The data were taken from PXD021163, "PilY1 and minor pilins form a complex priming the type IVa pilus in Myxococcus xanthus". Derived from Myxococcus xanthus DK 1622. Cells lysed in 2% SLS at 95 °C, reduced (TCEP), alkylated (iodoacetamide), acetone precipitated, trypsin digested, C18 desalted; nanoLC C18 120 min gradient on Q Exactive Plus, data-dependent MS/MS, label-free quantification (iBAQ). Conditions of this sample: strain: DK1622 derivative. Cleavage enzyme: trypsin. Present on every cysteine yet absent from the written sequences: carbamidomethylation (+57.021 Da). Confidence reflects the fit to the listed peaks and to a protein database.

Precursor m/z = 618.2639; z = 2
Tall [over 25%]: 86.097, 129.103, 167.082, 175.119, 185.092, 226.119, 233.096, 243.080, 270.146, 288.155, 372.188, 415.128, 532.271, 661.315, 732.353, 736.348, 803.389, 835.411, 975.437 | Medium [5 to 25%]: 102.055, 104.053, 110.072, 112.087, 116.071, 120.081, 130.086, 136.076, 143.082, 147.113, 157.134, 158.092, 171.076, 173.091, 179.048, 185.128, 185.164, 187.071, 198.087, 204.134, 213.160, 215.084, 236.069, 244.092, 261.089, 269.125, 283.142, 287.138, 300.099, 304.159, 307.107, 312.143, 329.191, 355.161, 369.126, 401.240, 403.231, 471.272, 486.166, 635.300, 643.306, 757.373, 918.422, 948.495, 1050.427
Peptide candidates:
  EMGDAAEEVER 99%
Elemental formula: C48H78N14O22S; Monoisotopic mass: 1234.5136 Da; Error: -0.3 ppm; Explained intensity: 49%; Bond coverage: 9 of 10; Protein match: Uncharacterized protein (MXAN_1392, Q1DCH4); Residues: 141-151; Measured neutral mass: 1234.513 Da
Ion assignments: 175.119 y1, 304.159 y2, 403.231 y3, 532.271 y4, 661.315 y5, 732.353 y6, 803.389 y7, 918.422 y8, 975.437 y9, 261.089 b2, 158.092 y1-NH3, 287.138 y2-NH3, 643.306 y5-H2O, 243.080 b2-H2O, 300.099 b3-H2O, 415.128 b4-H2O, 486.166 b5-H2O, 102.055 a1, 233.096 a2, 143.082 AA internal, 187.071 DA internal, 244.092 GDA internal, 104.053 imm. M, 112.087 imm. R-NH3
Further peaks fit a co-eluting peptide: STVLVTGESGTGK (2+, m/z 618.32): 147.113 y1, 204.134 y2, 288.155 b3, 401.240 b4, 635.300 y7, 736.348 y8, 835.411 y9, 948.495 y10